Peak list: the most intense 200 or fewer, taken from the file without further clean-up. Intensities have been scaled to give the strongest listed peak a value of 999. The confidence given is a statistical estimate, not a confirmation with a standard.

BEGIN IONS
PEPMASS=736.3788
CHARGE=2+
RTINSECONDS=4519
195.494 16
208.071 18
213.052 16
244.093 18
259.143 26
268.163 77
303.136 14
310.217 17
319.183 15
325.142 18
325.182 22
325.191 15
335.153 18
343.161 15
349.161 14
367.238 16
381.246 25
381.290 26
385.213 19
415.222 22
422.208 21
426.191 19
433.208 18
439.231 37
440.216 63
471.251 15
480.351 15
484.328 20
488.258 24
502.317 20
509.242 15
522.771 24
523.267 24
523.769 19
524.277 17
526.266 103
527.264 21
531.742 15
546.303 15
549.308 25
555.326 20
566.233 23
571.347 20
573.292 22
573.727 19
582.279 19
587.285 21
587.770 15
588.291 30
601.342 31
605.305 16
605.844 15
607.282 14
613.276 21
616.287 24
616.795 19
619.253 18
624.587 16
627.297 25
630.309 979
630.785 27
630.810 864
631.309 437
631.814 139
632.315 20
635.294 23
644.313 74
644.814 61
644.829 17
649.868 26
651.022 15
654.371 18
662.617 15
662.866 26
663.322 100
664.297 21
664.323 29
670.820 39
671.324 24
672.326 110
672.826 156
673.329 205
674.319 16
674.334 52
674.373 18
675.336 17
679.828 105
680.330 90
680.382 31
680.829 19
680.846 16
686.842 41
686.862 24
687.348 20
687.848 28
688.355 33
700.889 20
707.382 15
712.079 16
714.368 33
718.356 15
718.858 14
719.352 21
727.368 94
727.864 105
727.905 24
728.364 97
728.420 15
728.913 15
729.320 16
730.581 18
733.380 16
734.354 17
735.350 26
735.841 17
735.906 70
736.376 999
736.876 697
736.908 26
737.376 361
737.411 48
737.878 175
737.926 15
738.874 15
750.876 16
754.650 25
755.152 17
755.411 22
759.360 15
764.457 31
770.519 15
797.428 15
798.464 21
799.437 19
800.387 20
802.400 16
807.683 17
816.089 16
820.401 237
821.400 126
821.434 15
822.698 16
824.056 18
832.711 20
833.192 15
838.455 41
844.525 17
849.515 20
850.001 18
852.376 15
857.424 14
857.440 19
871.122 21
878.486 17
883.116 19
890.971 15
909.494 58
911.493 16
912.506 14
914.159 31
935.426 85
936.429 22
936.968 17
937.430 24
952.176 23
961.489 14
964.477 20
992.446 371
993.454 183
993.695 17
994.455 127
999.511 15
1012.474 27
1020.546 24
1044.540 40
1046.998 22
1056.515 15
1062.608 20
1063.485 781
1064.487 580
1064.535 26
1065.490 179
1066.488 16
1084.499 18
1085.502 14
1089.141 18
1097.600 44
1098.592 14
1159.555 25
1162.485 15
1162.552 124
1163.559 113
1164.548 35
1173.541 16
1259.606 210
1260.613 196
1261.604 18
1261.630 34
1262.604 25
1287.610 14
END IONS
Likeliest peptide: unassigned
Measured neutral mass: 1470.743 Da

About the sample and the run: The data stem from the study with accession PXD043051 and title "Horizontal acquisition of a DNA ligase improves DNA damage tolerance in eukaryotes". The sample was obtained from Adineta vaga. Sample conditions: material: whole animal soluble protein extract. The proteins underwent trypsin digestion. Measured on timsTOF Pro.